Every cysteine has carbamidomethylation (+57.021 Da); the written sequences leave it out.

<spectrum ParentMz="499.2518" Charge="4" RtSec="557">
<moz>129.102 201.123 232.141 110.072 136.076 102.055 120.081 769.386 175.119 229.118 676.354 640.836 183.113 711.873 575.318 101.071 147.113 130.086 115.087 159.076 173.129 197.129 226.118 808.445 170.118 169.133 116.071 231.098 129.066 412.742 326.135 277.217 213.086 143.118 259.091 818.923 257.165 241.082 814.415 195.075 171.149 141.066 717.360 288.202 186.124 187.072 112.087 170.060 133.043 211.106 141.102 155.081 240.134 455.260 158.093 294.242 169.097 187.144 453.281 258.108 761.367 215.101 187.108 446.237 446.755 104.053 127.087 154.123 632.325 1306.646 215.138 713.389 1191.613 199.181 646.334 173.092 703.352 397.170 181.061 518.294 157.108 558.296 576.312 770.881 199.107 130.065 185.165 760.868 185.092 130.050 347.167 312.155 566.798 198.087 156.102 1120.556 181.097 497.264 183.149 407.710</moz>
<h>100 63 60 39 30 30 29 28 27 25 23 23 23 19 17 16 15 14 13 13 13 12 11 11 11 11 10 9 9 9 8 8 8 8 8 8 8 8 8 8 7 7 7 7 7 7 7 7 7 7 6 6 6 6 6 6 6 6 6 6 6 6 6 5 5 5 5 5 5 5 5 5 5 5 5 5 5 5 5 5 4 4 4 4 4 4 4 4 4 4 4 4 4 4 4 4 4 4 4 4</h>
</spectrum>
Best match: VEEVDAAMNARPHKVDGR [high]
Molecular formula: C82H136N28O28S
Theoretical neutral mass: 1992.9800 Da
Precursor error: -0.9 ppm
Intensity explained: 40%
Precursor neutral mass: 1992.978 Da
Order not fixed by the main ion series: V1-E2, A10-R11, P12-K14
Fragment ions:
102.055 → immonium E
104.053 → immonium M
110.072 → immonium H
112.087 → immonium R-NH3
157.108 → y1-H2O+
158.093 → y1-NH3+
175.119 → y1+
201.123 → a2+
211.106 → b2-H2O+
229.118 → b2+
232.141 → y2+
258.108 → int DAA
347.167 → y3+
446.237 → y4+
518.294 → y9++
566.798 → y10-NH3++
575.318 → y10++
632.325 → y11-NH3++
640.836 → y11++
676.354 → y12++
711.873 → y13++
760.868 → y14-NH3++
761.367 → y14-NH3++ isotope
769.386 → y14++
808.445 → y7+
818.923 → y15++

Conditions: Sample species: Homo sapiens. Sample conditions: material: peripheral blood mononuclear cells; treatment: inflammatory stimulation plus dexamethasone; extract: cytoplasmic proteins. Fragmented using HCD.